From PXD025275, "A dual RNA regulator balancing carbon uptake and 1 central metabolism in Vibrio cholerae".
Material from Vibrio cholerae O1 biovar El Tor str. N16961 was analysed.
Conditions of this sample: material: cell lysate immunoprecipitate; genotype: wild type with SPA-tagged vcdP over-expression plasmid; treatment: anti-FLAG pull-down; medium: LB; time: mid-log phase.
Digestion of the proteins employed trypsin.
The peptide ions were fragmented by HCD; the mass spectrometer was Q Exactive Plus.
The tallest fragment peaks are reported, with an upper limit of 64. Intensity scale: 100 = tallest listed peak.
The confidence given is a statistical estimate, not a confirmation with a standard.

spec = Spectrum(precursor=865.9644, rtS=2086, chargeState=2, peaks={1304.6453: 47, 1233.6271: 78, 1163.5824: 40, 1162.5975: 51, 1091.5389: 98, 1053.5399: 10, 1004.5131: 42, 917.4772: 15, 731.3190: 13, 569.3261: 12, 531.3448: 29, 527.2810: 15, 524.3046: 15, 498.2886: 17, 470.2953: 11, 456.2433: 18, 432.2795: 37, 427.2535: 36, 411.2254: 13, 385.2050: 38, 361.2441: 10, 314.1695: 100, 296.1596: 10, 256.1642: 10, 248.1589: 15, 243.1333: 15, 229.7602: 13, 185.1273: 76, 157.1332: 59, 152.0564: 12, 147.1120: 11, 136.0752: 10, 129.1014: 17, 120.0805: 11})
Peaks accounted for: 314.1695 is b3 | 1091.5389 is y11 | 1233.6271 is y13 | 185.1273 is b2 | 157.1332 is a2 | 1162.5975 is y12 | 1304.6453 is y14 | 1004.5131 is y10 | 385.2050 is internal ELAA | 432.2795 is y4 | 427.2535 is b4 | 531.3448 is y5 | 129.1014 is y1-H2O | 498.2886 is b5 | 248.1589 is y2 | 243.1333 is internal LE | 917.4772 is y9 | 569.3261 is b6 | 470.2953 is a5 | 147.1120 is y1 | 361.2441 is y3 | 296.1596 is b3-H2O | 256.1642 is internal LAA
Best candidate: ALELAAASSDAAEVAITK
Assignment confidence: confident
Competing matches: nothing close
Calculated monoisotopic mass: 1729.9098 Da
Intensity explained: 83%
Backbone bonds with an ion: 13 of 17
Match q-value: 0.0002
Taxon: Vibrio cholerae
Precursor neutral mass: 1729.914 Da
Residues the ladder does not order: A1-L2, D10-E13